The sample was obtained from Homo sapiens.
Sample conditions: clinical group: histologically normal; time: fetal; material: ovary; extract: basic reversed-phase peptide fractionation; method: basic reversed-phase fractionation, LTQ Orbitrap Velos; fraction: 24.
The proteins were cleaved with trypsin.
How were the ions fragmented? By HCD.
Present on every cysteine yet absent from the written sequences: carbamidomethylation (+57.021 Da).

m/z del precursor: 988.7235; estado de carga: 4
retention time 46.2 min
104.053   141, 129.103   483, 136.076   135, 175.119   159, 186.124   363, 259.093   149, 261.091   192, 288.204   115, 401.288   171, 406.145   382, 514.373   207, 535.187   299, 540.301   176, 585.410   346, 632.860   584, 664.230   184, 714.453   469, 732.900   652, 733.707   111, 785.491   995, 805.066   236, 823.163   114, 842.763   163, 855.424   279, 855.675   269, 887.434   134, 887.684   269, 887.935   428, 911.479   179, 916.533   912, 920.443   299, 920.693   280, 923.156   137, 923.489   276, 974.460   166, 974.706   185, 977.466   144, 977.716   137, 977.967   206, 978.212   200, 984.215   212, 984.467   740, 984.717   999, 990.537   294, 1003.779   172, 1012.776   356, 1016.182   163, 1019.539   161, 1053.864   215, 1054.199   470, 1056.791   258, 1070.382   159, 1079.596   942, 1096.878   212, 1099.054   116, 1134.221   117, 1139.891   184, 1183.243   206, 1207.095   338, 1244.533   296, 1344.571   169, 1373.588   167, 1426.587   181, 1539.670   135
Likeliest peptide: [Gln->pyro-Glu]-QYMEEENYDKIISECSKEIDAEGKYMAEALLLR [99%]
Molecular formula: C171H267N41O60S3
Theoretical neutral mass: 3950.8264 Da
Precursor mass error: +9.7 ppm
Matched intensity: 76%
Source protein: Mitochondrial import receptor subunit TOM70 (TOMM70, O94826)
Position in protein: 303-335
Organism: Homo sapiens
Order not fixed by the main ion series: Q1-M3, N7-Y8, K10-I11, S13-E14, C15-K17, E18-D20, A21-E22, G23-K24
Interpreted peaks: M immonium 104.053 | Y immonium 136.076 | y1 175.119 | internal GK 186.124 | internal EE 259.093 | internal ME 261.091 | y2 288.204 | y3 401.288 | b3 406.145 | y4 514.373 | b4 535.187 | y9^2 540.301 | y5 585.410 | y11^2 632.860 | b5 664.230 | y6 714.453 | y13^2 732.900 | y7 785.491 | y21^3 805.066 | y22^3 842.763 | y30^4 887.434 | y30^4 iso1 887.684 | y30^4 iso2 887.935 | y16^2 911.479 | y8 916.533 | y24^3 923.156 | y24^3 iso1 923.489 | precursor-18^4 984.215 | precursor-17^4 984.467 | precursor-17^4 iso1 984.717 | b25^3 1012.776 | y27^3 1053.864 | y27^3 iso1 1054.199 | b8 1070.382 | y9 1079.596 | y28^3 1096.878 | y19^2 1099.054 | y29^3 1139.891 | y21^2 1207.095 | b20^2 1244.533 | b22^2 1344.571 | b11 1426.587 | b12 1539.670